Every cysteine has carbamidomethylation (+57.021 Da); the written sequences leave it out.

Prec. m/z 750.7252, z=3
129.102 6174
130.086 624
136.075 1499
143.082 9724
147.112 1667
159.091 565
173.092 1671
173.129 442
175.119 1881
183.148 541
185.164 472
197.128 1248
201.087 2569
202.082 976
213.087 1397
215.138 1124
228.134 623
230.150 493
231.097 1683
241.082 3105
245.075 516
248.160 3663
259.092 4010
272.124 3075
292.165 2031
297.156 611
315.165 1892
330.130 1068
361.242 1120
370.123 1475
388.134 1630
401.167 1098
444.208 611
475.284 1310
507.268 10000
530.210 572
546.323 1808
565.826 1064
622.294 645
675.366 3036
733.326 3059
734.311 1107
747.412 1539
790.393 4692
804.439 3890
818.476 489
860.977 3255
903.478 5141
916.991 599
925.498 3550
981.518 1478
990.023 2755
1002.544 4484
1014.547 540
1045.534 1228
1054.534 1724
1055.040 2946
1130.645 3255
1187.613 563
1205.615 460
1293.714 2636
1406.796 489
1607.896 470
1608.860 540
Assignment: AAEEEINSLYKVIDEANLTK, probability 99%
Modifications: none | Formula: C98H160N24O36 | Precursor mass error: +4.9 ppm | Intensity explained: 82% | Cleavages seen: 18 of 19 | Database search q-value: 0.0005 | From protein: Phakinin (BFSP2, Q13515) | Protein positions: 201-220 | Species: Homo sapiens | Precursor neutral mass: 2249.154 Da
Matched peaks: 129.10 -> y1-H2O, 130.09 -> y1-NH3, 136.08 -> Y immonium, 143.08 -> b2, 147.11 -> y1, 173.09 -> internal AE-CO, 197.13 -> internal LT-H2O, 201.09 -> internal AE, 202.08 -> internal NS, 215.14 -> internal LT, 228.13 -> internal IN, 230.15 -> y2-H2O, 231.10 -> internal EE-CO, 241.08 -> internal EE-H2O, 245.08 -> internal DE, 248.16 -> y2, 259.09 -> internal EE, 272.12 -> b3, 292.17 -> internal YK, 297.16 -> internal INS-H2O, 315.17 -> internal INS, 330.13 -> internal AEE, 361.24 -> y3, 370.12 -> internal EEE-H2O, 388.13 -> internal EEE, 401.17 -> b4, 444.21 -> internal EINS, 475.28 -> y4, 530.21 -> b5, 546.32 -> y5, 565.83 -> y10(2+), 675.37 -> y6, 747.41 -> y13(2+), 790.39 -> y7, 804.44 -> y14(2+), 860.98 -> y15(2+), 903.48 -> y8, 916.99 -> y16-NH3(2+), 925.50 -> y16(2+), 981.52 -> y17-NH3(2+), 990.02 -> y17(2+), 1002.54 -> y9, 1045.53 -> y18-H2O(2+), 1054.53 -> y18(2+), 1055.04 -> y18(2+) iso1, 1130.65 -> y10, 1293.71 -> y11, 1406.80 -> y12

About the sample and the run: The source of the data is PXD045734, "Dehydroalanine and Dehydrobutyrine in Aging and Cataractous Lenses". This sample is of Homo sapiens origin. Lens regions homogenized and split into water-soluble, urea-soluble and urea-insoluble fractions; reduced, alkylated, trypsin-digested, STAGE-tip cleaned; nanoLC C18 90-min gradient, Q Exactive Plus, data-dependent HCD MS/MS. The sample: material: lens fiber cells; extract: urea-insoluble fraction; lens region: cortex. Enzyme used for proteolysis: trypsin. The method of fragmentation was HCD.